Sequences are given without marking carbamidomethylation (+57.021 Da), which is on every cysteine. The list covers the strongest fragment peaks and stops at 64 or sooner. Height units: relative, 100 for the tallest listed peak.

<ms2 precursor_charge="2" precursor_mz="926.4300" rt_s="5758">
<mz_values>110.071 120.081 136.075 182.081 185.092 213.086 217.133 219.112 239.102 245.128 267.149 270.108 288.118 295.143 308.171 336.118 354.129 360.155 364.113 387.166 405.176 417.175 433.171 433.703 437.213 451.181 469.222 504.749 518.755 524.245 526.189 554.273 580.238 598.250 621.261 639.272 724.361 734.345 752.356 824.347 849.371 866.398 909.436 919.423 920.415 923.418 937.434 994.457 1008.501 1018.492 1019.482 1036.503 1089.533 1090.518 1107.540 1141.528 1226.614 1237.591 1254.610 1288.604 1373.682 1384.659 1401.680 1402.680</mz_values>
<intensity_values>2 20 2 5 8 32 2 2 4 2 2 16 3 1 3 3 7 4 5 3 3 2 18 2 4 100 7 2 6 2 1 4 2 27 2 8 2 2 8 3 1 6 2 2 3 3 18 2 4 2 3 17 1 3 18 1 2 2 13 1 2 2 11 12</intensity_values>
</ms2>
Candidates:
1. IGHESDINAVAFFPN[Deamidated]GY (confident)
Modified residues: deamidation on N15; Elemental formula: C85H118N20O27; Calculated monoisotopic mass: 1850.8475 Da; Share of listed intensity explained: 93%; Cleavages seen: 14 of 16; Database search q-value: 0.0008; Protein: Guanine nucleotide-binding protein G(I)/G(S)/G(T) subunit beta-2 (GNB2, P62879); Residues: 223-239; Order not shown by the fragments: I1-H3
Ion assignments:
182.081: y(1)
239.102: y(2)
354.129: y(3)
451.181: y(4)
598.250: y(5)
308.171: b(3)
437.213: b(4)
524.245: b(5)
639.272: b(6)
752.356: b(7)
866.398: b(8)
433.703: b(8) 2+
937.434: b(9)
469.222: b(9) 2+
1036.503: b(10)
518.755: b(10) 2+
1107.540: b(11)
554.273: b(11) 2+
1254.610: b(12)
1401.680: b(13)
336.118: y(3)-H2O
433.171: y(4)-H2O
621.261: b(6)-H2O
734.345: b(7)-H2O
849.371: b(8)-NH3
919.423: b(9)-H2O
920.415: b(9)-NH3
1018.492: b(10)-H2O
1019.482: b(10)-NH3
1089.533: b(11)-H2O
1090.518: b(11)-NH3
1237.591: b(12)-NH3
1384.659: b(13)-NH3
724.361: a(7)
909.436: a(9)
1226.614: a(12)
1373.682: a(13)
185.092: int. PN[Deamidated]-CO
213.086: int. PN[Deamidated]
217.133: int. FP-CO
219.112: int. AF
245.128: int. FP
267.149: int. FF-CO
270.108: int. PN[Deamidated]G
295.143: int. FF
360.155: int. FPN[Deamidated]
417.175: int. FPN[Deamidated]G
110.071: Imm-H
120.081: Imm-F
136.075: Imm-Y
1402.680: b(13) isotope

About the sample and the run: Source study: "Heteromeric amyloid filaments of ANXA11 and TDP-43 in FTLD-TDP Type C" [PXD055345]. The sample under study is from Homo sapiens. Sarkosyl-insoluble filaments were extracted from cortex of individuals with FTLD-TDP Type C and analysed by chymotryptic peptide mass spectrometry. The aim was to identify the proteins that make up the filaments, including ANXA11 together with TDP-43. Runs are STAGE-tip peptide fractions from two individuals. Conditions of this sample: material: prefrontal cortex, sarkosyl-insoluble filament extract; clinical group: FTLD-TDP type C; extract: sarkosyl-insoluble, chymotrypsin digest; fraction: 4. The enzyme used for digestion was chymotrypsin. These are HCD spectra acquired on Q Exactive Plus.